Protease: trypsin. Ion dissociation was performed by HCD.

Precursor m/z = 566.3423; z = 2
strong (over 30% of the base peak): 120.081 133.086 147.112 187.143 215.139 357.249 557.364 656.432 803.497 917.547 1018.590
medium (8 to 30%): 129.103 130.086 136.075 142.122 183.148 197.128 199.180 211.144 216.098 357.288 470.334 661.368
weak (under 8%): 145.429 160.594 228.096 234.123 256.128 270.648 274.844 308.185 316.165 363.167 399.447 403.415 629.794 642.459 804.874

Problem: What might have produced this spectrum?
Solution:
1) ITNFVSLPLK - 0.99

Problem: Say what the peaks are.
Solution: 147.112 y1; 357.249 y3; 470.334 y4; 557.364 y5; 656.432 y6; 803.497 y7; 917.547 y8; 1018.590 y9; 215.139 b2; 129.103 y1-H2O; 130.086 y1-NH3; 197.128 b2-H2O; 187.143 a2; 183.148 int LP-CO; 211.144 int LP; 216.098 int TN; 363.167 int TNF; 120.081 F immonium